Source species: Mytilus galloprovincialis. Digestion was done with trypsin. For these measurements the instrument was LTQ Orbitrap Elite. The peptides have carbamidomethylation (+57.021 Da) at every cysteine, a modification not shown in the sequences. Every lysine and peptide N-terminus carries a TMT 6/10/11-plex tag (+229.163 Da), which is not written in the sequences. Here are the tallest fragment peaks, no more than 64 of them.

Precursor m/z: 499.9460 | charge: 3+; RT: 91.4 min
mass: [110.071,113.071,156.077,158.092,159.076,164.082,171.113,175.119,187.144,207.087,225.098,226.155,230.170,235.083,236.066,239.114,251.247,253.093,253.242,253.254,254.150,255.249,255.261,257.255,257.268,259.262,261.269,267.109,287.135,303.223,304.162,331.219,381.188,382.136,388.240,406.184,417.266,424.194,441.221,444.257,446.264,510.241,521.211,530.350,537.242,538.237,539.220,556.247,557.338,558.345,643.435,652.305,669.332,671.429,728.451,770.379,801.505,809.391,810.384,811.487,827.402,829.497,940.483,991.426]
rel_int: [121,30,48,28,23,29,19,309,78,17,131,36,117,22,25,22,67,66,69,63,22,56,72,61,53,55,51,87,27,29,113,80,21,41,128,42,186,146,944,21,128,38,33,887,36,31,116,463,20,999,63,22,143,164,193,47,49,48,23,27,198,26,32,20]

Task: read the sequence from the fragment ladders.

Since the precursor at m/z 499.9460 has charge 3+, its neutral mass is 1496.816 Da.

The y ladder begins at 19.018 (water plus a proton) and is read from the C-terminus:
y1 175.119: +156.101 = R
y2 304.162: +129.043 = E
y3 441.221: +137.059 = H
y4 556.247: +115.026 = a mass that would fit D
y5 669.332: +113.085 = L/I
y6 770.379: +101.047 = T
y7 827.402: +57.023 = G
y8 940.483: +113.081 = L/I
How far from the last y ion to MH+? 557.34 = a gap, left open

b series, N-terminal end first, starting from the mass of a proton (1.007):
b1 331.219: +330.212 = T with the terminal +229.16
b2 388.240: +57.021 = G
b4 558.345: +170.105 = maybe A + V, or G + L/I; order not shown
b5 671.429: +113.084 = L/I
b6 728.451: +57.022 = G
b7 829.497: +101.046 = T

Sequence with mass gaps: TG(170.105 Da)LGTL(115.026 Da)HER. Read L as L or I.

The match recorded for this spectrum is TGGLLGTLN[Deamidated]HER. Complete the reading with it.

170.105: GL, 170.106 by calculation
115.026: N[Deamidated], 115.027 by calculation
Peptide mass: 1496.815 Da (calculated).

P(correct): 99%
Peak assignments: y1 175.119, y2 304.162, y3 441.221, y4 556.247, y5 669.332, y6 770.379, y7 827.402, y8 940.483, b1 331.219, b2 388.240, b4 558.345, b5 671.429, b6 728.451, b7 829.497, y1-NH3 158.092, y2-NH3 287.135, y3-NH3 424.194, y4-H2O 538.237, y4-NH3 539.220, y5-NH3 652.305, y7-H2O 809.391, b7-H2O 811.487, a1 303.223, a3 417.266, a4 530.350, a5 643.435, a7 801.505, internal-GT 159.076, internal-GL 171.113, internal-N[Deamidated]H-CO 225.098, internal-HE-CO 239.114, internal-N[Deamidated]H 253.093, internal-HE 267.109, internal-N[Deamidated]HE 382.136, H immonium 110.071, whole tag 230.170